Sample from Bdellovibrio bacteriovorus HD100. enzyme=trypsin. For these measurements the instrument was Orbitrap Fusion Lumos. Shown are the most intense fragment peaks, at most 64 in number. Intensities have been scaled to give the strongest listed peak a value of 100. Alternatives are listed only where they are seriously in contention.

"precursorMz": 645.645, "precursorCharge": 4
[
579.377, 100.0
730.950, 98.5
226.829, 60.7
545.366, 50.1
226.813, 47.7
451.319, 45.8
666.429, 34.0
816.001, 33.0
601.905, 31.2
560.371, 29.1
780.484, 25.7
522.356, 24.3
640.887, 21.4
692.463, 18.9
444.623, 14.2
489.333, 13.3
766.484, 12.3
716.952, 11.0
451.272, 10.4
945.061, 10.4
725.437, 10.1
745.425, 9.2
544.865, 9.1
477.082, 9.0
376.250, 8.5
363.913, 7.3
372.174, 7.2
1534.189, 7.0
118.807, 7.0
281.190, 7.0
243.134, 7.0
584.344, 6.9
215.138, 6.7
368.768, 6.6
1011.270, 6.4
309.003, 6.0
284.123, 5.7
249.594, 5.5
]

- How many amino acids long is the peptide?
  16 residues in total.

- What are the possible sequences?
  {"[TMTpro]-ALAPK[TMTpro]LEEVAQELGAK[TMTpro]": "secure, 99%"}

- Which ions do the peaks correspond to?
  215.138 is int LE-CO; 243.134 is int LE; 372.174 is int LEE; 376.250 is b1; 451.319 is y1; 489.333 is b2; 522.356 is y2; 545.366 is b5^2+; 560.371 is b3; 579.377 is y3; 601.905 is b6^2+; 666.429 is b7^2+; 692.463 is y4; 730.950 is b8^2+; 780.484 is b9^2+; 816.001 is b10^2+

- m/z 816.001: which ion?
  Peak at m/z 816.001, assigned b10^2+: the first 10 residues (ALAPKLEEVA), charge 2+.

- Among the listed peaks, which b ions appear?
  b1, b2, b3, b5, b6, b7, b8, b9 and b10.

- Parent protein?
  Thioredoxin (B9G79_06925, A0A1Z3N778), residues 38 to 53.